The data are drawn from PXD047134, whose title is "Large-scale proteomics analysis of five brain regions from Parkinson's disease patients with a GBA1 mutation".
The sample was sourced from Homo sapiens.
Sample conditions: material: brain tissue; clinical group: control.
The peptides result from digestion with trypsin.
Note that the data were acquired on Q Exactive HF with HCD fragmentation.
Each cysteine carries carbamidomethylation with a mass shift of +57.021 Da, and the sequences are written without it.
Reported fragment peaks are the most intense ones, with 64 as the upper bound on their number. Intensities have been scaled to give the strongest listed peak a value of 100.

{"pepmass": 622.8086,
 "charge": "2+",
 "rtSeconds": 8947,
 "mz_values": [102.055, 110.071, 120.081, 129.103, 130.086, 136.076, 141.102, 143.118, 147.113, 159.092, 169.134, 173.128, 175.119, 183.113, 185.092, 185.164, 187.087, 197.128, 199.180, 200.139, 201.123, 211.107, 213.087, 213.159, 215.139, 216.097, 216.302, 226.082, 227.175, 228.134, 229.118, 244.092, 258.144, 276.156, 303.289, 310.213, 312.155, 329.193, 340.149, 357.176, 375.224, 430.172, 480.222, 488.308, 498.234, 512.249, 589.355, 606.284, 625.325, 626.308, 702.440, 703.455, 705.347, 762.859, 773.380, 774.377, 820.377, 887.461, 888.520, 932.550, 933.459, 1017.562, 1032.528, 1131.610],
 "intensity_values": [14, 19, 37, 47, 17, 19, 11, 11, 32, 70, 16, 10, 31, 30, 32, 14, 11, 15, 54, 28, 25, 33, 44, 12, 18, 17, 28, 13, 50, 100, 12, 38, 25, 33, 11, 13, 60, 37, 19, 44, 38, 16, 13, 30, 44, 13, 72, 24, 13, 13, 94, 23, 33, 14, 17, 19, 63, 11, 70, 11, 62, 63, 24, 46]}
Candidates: {"DPVLDVWNMR": 0.99}
PTMs: none | Chemical formula: C55H85N15O16S | Precursor error: +0.6 ppm | Explained intensity: 23% | Bond coverage: 6 of 9 | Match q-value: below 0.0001 | From protein: NADH dehydrogenase [ubiquinone] 1 beta subcomplex subunit 11, mitochondrial (NDUFB11, Q9NX14) | Order taken from the database: D1-P2, W7-M9
What each peak is: y1 at 175.119 | y4 at 606.284 | y5 at 705.347 | y6 at 820.377 | y7 at 933.459 | y8 at 1032.528 | b2 at 213.087 | b3 at 312.155 | a2 at 185.092 | internal PVL at 310.213 | imm. W at 159.092
Further peaks fit a co-eluting peptide: INEWLTLVEK [z=2] - y1 at 147.113 | b2 at 228.134 | y2 at 276.156 | b3 at 357.176 | y3 at 375.224 | y4 at 488.308 | y5 at 589.355 | y6 at 702.440 | y7 at 888.520 | y8 at 1017.562 | y9 at 1131.610